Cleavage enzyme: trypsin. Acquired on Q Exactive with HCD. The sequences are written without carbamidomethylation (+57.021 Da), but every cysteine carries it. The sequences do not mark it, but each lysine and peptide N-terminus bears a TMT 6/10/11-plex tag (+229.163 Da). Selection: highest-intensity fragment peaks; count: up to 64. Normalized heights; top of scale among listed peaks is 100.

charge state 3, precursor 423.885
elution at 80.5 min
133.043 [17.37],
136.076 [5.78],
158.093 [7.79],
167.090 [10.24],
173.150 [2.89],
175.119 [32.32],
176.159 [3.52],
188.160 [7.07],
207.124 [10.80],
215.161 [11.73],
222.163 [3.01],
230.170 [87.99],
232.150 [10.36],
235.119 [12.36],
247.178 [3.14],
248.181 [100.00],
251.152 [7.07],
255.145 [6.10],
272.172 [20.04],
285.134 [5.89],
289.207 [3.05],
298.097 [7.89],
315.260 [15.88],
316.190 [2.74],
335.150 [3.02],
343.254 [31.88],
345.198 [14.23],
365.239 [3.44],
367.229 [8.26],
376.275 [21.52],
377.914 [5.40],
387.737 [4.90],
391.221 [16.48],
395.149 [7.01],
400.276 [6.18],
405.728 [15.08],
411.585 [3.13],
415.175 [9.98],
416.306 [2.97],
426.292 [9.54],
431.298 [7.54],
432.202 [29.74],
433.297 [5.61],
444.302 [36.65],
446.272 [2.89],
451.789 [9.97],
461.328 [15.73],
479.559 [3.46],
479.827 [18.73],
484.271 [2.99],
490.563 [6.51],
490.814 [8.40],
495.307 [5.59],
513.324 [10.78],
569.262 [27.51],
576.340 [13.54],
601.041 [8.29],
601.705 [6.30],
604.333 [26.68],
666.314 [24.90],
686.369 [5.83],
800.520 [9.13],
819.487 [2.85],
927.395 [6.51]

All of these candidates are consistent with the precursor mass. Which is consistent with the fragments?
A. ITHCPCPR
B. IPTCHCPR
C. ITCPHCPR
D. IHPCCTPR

ITCPHCPR, listed as C.

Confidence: 99%
Labelled peaks:
175.119 → y1
272.172 → y2
432.202 → y3
569.262 → y4
285.134 → y4++
666.314 → y5
927.395 → y7
343.254 → b1
444.302 → b2
604.333 → b3
158.093 → y1-NH3
255.145 → y2-NH3
415.175 → y3-NH3
426.292 → b2-H2O
315.260 → a1
416.306 → a2
576.340 → a3
395.149 → CPH internal
133.043 → imm. C(cam)
230.170 → tag ion